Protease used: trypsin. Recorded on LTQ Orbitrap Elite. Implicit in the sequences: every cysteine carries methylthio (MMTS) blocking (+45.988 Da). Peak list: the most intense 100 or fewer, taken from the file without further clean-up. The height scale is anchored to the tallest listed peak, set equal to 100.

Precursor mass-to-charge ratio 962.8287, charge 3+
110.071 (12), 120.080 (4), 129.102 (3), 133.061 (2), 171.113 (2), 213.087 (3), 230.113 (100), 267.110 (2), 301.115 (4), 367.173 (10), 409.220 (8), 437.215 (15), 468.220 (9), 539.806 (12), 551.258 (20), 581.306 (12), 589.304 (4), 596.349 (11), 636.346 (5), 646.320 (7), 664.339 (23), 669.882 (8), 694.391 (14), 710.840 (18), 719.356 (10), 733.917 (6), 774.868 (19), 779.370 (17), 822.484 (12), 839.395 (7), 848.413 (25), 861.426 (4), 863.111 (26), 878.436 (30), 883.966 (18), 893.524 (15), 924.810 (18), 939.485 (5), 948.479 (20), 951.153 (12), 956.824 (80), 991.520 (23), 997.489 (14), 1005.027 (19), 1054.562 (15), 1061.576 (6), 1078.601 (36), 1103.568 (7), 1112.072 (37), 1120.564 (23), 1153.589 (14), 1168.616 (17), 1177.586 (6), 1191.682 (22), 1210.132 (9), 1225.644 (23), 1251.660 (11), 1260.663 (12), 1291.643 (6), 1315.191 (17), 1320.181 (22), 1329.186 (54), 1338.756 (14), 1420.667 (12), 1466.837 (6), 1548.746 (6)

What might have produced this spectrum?
* LGEHNIDVLEGNEQFINAAKIITHPN	0.99

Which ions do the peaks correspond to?
immonium H	110.07
immonium F	120.08
y1	133.06
b2	171.11
y2-NH3	213.09
y2	230.11
EH internal	267.11
EGN internal	301.12
y3	367.17
a4	409.22
b4	437.22
y4	468.22
y10 2+	539.81
b5	551.26
y5	581.31
b11 2+	589.30
y11 2+	596.35
a6	636.35
b12 2+	646.32
b6	664.34
y12 2+	669.88
y6	694.39
b13 2+	710.84
y13 2+	733.92
b14 2+	774.87
b7	779.37
y7	822.48
b15-H2O 2+	839.40
b15 2+	848.41
y23 3+	863.11
b8	878.44
y16 2+	883.97
y8	893.52
y17-H2O 2+	939.49
y17 2+	948.48
prec-H2O 3+	956.82
b9	991.52
b18 2+	997.49
y18 2+	1005.03
y19 2+	1054.56
y10-NH3	1061.58
y10	1078.60
y20-NH3 2+	1103.57
y20 2+	1112.07
b10	1120.56
b21 2+	1153.59
y21 2+	1168.62
b11	1177.59
y11	1191.68
b22 2+	1210.13
y22 2+	1225.64
b23-H2O 2+	1251.66
b23 2+	1260.66
b12	1291.64
b24-H2O 2+	1320.18
b24 2+	1329.19
y12	1338.76
b13	1420.67
b14	1548.75